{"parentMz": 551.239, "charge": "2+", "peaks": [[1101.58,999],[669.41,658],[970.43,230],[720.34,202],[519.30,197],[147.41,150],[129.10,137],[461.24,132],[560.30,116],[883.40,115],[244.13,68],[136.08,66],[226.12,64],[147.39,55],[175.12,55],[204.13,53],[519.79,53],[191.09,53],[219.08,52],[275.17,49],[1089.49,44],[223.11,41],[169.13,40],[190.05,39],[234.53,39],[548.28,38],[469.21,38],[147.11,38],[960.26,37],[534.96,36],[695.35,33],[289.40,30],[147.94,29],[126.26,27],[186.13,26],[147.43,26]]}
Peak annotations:
* 147.11 = y1 +K
* 204.13 = y2 +G
* 275.17 = y3 +A
* 461.24 = y5 +GE
* 560.30 = y6 +V
* 720.34 = y7 +C[+57.0215]
* 883.40 = y8 +Y
* 970.43 = y9 +S
* 219.08 = b2 +MS
* 129.10 = y1-H2O
* 186.13 = y2-H2O
* 191.09 = a2
* 136.08 = imm Y
Peptide: MSYC[+57.0215]VGEAGK, almost certain
Mods: carbamidomethylation on C4 | Monoisotopic mass: 1100.4631 Da | Intensity explained: 31% | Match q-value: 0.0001 | Neutral mass: 1100.463 Da

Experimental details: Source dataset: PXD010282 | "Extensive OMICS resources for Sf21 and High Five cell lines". The study's record names Spodoptera frugiperda and Trichoplusia ni. Sample conditions: strain: High Five; material: cells; extract: tryptic peptides, high pH reversed-phase prefractionated; method: MaxQuant Andromeda peak list, HCD FTMS. The proteins underwent trypsin digestion. Fragments with a clear isotope pattern were recalculated as singly charged ions.